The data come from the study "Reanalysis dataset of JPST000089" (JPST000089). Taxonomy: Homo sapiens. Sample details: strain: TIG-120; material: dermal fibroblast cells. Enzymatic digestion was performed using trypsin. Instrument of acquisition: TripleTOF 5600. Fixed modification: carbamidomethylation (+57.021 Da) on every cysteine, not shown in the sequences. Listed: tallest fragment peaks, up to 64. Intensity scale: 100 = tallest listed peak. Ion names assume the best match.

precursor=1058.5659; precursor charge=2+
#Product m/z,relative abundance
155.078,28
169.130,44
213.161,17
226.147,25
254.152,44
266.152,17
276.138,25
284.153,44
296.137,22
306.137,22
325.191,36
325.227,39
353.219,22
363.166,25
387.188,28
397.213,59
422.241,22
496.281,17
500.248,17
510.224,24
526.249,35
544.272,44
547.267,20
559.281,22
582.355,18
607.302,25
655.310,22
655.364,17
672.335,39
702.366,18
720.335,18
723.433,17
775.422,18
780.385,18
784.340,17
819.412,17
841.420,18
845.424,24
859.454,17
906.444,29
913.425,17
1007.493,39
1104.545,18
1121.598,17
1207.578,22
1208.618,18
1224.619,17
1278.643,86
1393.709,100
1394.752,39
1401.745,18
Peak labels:
397.213,y3
544.272,y4
672.335,y5
819.412,y6
906.444,y7
1007.493,y8
1207.578,y10
1278.643,y11
254.152,b3
353.219,b4
723.433,b8
655.310,y5-NH3
780.385,y14-H2O++
422.241,b5-H2O
325.227,a4
363.166,internal SFQ
387.188,internal IDAS
Peptide: VGPVSVAIDASLTSFQFYSK
Confidence: 99%
PTMs: none
Elemental formula: C98H150N22O30
Calculated mass: 2115.0888 Da
Explained intensity: 40%
Bond coverage: 11 of 19
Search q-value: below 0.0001
Species: Homo sapiens
Measured neutral mass: 2115.117 Da